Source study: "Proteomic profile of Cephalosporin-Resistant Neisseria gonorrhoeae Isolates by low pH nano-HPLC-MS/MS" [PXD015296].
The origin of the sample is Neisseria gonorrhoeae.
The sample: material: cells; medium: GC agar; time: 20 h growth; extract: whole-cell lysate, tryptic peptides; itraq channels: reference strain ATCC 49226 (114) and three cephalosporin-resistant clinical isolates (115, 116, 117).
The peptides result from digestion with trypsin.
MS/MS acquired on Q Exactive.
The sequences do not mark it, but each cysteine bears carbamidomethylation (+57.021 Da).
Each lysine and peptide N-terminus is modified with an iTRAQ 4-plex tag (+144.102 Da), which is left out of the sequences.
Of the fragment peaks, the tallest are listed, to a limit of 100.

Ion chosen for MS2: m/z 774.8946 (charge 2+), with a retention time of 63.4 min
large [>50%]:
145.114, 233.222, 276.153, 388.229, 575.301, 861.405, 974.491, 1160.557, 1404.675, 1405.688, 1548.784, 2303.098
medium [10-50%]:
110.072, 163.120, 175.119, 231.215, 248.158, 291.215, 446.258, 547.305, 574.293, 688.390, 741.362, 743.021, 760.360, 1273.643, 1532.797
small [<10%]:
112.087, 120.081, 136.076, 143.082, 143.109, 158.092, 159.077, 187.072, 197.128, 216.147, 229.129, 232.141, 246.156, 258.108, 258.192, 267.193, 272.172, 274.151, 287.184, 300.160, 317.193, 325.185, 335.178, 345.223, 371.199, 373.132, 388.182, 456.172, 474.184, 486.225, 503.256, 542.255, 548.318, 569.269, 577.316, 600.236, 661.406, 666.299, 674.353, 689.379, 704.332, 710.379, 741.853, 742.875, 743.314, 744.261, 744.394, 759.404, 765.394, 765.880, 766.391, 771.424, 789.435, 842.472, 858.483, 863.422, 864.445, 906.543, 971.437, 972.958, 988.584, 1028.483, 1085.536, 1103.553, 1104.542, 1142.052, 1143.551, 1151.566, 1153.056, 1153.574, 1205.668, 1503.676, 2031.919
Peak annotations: [(112.087, "immonium R-NH3"), (143.082, "int AA"), (158.092, "y1-NH3+"), (159.077, "int TG"), (175.119, "y1+"), (187.072, "int GE"), (229.129, "y2-NH3+"), (246.156, "y2+"), (248.158, "a1+"), (258.108, "int GEA"), (276.153, "b1+"), (317.193, "y3+"), (371.199, "y4-NH3+"), (388.229, "y4+"), (446.258, "b3+"), (486.225, "y5-NH3+"), (503.256, "y5+"), (547.305, "a4+"), (574.293, "y6+"), (575.301, "b4+"), (688.390, "b5+"), (760.360, "y8+"), (765.880, "precursor-H2O++"), (766.391, "precursor-NH3++"), (771.424, "b6-H2O+"), (789.435, "b6+"), (861.405, "y9+"), (974.491, "y10+"), (1085.536, "y11-H2O+"), (1103.553, "y11+"), (1143.551, "b10-H2O+"), (1160.557, "y12+"), (1273.643, "y13+"), (1548.784, "precursor+")]
Assignment: MIGELTGEADAAAR - secure, 99%
Cleavages seen: 12 of 13 | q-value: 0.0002 | Neutral mass: 1547.775 Da